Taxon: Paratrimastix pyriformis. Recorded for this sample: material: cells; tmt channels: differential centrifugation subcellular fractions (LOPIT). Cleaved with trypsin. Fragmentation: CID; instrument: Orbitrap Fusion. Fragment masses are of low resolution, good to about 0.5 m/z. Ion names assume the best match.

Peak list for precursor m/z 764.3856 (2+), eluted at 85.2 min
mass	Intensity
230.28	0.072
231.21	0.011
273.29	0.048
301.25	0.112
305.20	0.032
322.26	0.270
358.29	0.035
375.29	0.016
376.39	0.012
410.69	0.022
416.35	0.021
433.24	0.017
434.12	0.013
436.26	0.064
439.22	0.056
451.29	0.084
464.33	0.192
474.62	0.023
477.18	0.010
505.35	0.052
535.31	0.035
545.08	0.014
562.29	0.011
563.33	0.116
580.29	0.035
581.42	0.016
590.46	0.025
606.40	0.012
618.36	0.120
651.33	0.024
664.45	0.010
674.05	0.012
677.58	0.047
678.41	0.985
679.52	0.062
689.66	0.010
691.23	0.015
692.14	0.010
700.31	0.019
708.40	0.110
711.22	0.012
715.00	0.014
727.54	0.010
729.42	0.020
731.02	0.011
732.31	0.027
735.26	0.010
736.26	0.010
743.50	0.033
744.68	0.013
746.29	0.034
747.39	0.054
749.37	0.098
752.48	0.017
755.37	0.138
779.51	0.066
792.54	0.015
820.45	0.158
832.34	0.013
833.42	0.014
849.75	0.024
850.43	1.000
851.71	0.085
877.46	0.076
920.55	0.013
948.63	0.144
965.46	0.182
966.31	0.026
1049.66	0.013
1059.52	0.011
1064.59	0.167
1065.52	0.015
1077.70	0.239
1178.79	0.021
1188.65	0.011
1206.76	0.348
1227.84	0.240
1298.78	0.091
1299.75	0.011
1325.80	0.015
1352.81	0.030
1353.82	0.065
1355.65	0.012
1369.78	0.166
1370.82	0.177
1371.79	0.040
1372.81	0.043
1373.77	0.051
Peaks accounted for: y2 +FR (322.26) | y3 +E (451.29) | y4 +E (580.29) | y5 +A (651.33) | y6 +G (708.40) | y7 +A (779.51) | y8 +A (850.43) | y9 +D (965.46) | y10 +V (1064.59) | b1 +[TMT6plex]-A (301.25) | b2 +Y (464.33) | b4 +VD (678.41) | b5 +A (749.37) | b6 +A (820.45) | b7 +G (877.46) | b8 +A (948.63) | b9 +E (1077.70) | b10 +E (1206.76) | b11 +F (1353.82) | y2-NH3 (305.20) | a1 (273.29) | a2 (436.26) | a3 (535.31) | b3 or y4-NH3 (563.33) | parent-H2O 2+ (755.37) | y4 isotope (581.42) | b4 isotope (679.52) | y9 isotope (966.31) | y10 isotope (1065.52)
Assignment: [TMT6plex]-AYVDAAGAEEFR - high, 99%
Mods: a TMT 6/10/11-plex tag on the N-terminus
Mass error: -0.1 ppm
Intensity explained: 71%
Bond coverage: 11 of 11
Protein match: Cation channel family protein (PAPYR_841, A0ABQ8UZM6)
Protein positions: 948-959
Measured neutral mass: 1526.757 Da
Order not shown by the fragments: none